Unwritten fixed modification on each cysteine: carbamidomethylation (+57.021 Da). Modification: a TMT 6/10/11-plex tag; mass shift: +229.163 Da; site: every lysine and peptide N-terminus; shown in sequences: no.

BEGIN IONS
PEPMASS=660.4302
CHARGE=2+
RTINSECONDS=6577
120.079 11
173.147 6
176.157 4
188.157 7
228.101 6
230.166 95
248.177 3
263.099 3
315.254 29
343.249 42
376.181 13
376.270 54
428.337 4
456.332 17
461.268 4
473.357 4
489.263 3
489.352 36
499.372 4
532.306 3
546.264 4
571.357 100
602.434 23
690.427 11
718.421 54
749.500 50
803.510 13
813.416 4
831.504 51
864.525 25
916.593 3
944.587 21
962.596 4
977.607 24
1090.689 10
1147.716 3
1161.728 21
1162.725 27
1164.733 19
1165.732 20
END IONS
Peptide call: LLDFLIK (low) / LLDFILK (very low)
Leucine and isoleucine cannot be told apart here.
Identified fragments, taking the likeliest candidate: 120.08 [imm F]; 230.17 [intact tag]; 263.10 [DF internal]; 315.25 [a1]; 343.25 [b1]; 376.18 [LDF internal]; 376.27 [y1]; 428.34 [a2]; 456.33 [b2]; 489.26 [LDFL internal]; 489.35 [y2]; 571.36 [b3]; 602.43 [y3]; 690.43 [a4]; 718.42 [b4]; 749.50 [y4]; 803.51 [a5]; 831.50 [b5]; 864.53 [y5]; 916.59 [a6]; 944.59 [b6]; 977.61 [y6]

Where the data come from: Material from Mus musculus was analysed. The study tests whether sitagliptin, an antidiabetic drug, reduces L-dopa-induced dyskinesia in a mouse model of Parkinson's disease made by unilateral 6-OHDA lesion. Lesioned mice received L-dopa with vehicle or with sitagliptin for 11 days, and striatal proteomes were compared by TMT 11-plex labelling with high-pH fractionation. Sample details: run type: fraction series; material: striatum; mixed conditions: vehicle + L-dopa and sitagliptin + L-dopa; fraction: fraction 09. Enzyme: trypsin. MS instrument: Orbitrap Exploris 240 | fragmentation: HCD.